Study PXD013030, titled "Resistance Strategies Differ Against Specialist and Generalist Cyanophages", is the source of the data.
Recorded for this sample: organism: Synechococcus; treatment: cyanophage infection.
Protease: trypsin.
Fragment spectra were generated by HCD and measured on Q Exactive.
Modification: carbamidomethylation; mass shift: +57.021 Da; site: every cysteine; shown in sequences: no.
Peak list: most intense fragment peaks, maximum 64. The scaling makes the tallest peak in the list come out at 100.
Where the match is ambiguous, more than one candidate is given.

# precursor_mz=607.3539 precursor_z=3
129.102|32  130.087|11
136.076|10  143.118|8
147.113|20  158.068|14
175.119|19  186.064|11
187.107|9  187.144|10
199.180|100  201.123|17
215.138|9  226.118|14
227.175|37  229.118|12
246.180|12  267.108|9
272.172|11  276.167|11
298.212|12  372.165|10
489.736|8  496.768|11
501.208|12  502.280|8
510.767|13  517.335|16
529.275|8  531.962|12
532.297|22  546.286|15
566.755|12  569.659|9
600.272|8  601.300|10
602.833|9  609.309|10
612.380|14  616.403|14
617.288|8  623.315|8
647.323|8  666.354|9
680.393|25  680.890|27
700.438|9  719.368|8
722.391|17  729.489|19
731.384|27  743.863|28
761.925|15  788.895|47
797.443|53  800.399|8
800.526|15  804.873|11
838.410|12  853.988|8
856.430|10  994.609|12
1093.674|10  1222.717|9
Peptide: LIAYHEVGHALVGTLVK
Probability: 0.65
Close rivals: LIAYHEVGHAIVGTLVK 0.35
Mass alone cannot separate the I and L versions.
Measured neutral mass: 1819.040 Da
Annotation (best match):
129.102	y1-H2O
130.087	y1-NH3
136.076	Y immonium
147.113	y1
187.144	internal TL-CO
199.180	a2
201.123	internal EV-CO
215.138	internal TL
227.175	b2
229.118	internal EV
246.180	y2
267.108	internal HE
298.212	b3
372.165	internal AYH
501.208	internal AYHE
510.767	b9 2+
517.335	y5
531.962	y15 3+
532.297	y15 3+ iso1
546.286	b10 2+
569.659	y16 3+
602.833	b11 2+
616.403	y6
680.393	y13 2+
680.890	y13 2+ iso1
722.391	b14-H2O 2+
729.489	y7
761.925	y14 2+
797.443	y15 2+
800.526	y8
853.988	y16 2+
994.609	y10
1093.674	y11
1222.717	y12